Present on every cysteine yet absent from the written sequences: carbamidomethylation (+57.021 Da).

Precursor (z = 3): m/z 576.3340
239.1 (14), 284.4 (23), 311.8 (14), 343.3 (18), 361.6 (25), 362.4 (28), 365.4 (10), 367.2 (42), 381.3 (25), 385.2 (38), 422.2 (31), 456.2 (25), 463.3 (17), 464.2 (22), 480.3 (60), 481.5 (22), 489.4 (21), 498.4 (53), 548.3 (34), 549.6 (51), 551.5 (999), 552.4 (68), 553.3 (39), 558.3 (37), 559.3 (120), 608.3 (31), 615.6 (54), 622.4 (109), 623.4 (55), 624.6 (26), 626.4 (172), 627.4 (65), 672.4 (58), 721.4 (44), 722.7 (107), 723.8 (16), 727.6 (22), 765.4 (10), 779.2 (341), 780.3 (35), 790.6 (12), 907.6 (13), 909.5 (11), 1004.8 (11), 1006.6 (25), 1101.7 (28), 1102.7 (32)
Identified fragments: 422.2 is y3, 622.4 is y5, 721.4 is y6, 907.6 is y7, 1101.7 is y9, 551.5 is y9++, 722.7 is y12++, 779.2 is y13++, 385.2 is b4, 498.4 is b5, 626.4 is b6, 362.4 is b7++, 1006.6 is b9, 367.2 is b4-H2O, 480.3 is b5-H2O, 608.3 is b6-H2O, 481.5 is b5-H2O M+1, 623.4 is y5 M+1, 627.4 is b6 M+1
Call: AVITLQPPWVSIFQK - 0.99
Elemental formula: C84H131N19O20; Mass error: -0.9 ppm; Intensity explained: 73%; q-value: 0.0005; Taxon: Mus musculus; Measured neutral mass: 1725.980 Da

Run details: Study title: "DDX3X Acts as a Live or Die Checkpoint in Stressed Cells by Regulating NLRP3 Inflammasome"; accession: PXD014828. Taxon: Mus musculus. Recorded for this sample: material: bone marrow-derived macrophages; extract: antibody immunoprecipitate, in-gel trypsin/LysC digest. The proteins underwent trypsin digestion. Instrument = Q Exactive. Fragment m/z values are accurate only to about 0.5.